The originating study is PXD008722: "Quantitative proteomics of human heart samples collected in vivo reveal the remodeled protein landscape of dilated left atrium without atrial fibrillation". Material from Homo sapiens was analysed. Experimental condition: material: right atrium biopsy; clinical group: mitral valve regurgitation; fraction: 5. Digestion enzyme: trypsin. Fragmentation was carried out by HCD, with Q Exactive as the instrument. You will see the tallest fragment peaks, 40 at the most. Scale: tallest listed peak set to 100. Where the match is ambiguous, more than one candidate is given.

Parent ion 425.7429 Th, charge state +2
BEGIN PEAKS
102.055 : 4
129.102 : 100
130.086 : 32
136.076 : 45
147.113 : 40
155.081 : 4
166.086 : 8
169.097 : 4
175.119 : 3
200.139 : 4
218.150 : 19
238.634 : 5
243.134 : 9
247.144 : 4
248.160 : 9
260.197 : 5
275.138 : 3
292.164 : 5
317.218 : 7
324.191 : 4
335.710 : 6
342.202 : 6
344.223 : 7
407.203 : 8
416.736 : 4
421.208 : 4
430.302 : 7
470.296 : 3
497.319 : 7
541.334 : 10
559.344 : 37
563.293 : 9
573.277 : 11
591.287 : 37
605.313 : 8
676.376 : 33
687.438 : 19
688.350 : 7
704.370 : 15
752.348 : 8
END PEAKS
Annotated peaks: 147.113 (y1); 260.197 (y2); 407.203 (b3); 591.287 (b5); 704.370 (b6); 129.102 (y1-H2O); 130.086 (y1-NH3); 573.277 (b5-H2O); 563.293 (a5); 676.376 (a6); 416.736 (parent-H2O^2); 136.076 (imm. Y)
Proposed peptide: RYSPSLK (confidence 0.90)
Chemical formula: C38H63N11O11
Precursor mass error: +0.5 ppm
Intensity explained: 60%
Bond coverage: 3 of 6
Taxon: Homo sapiens
Order taken from the database: R1-S3, P4-S5
Probable second peptide in the scan: YKELVAK (2+), giving 218.150 (y2); 292.164 (b2); 317.218 (y3); 421.208 (b3); 430.302 (y4); 559.344 (y5); 687.438 (y6)